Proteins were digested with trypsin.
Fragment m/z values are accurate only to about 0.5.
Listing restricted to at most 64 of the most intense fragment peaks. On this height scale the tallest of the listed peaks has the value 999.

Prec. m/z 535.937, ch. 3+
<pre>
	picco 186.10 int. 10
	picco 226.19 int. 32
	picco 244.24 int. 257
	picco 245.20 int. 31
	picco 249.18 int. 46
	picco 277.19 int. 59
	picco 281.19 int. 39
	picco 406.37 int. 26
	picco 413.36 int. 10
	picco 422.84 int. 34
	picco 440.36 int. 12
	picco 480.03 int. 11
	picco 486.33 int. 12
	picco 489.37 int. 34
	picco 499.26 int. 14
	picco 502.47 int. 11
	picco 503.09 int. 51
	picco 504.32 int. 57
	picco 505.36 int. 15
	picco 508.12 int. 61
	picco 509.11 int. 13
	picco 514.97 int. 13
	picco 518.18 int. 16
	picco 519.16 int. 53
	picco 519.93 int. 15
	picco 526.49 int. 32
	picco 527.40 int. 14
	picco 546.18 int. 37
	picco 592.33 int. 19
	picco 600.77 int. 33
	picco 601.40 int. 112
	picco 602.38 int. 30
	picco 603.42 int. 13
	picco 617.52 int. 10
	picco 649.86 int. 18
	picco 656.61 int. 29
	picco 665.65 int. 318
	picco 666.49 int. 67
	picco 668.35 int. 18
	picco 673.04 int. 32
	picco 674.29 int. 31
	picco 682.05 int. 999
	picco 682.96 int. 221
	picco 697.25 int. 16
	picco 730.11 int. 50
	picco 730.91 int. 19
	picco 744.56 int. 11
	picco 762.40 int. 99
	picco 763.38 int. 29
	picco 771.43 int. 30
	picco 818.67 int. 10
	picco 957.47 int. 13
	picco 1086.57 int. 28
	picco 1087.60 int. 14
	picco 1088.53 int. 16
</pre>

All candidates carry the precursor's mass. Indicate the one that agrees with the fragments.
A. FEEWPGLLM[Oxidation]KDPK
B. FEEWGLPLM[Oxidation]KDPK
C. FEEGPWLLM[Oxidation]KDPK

B, sequence FEEWGLPLM[Oxidation]KDPK. Matching b and y ions: 9 for A, 12 for B and 7 for C.

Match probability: 0.99
Fragment ions: 682.05 [b11++]; 665.65 [y11++]; 244.24 [y2]; 762.40 [b6]; 508.12 [y9++]; 277.19 [b2]; 730.11 [y12++]; 249.18 [a2]; 422.84 [y7++]; 600.77 [y10++]; 226.19 [y2-H2O]; 673.04 [b11-H2O++]; 763.38 [b6 isotope]; 406.37 [b3]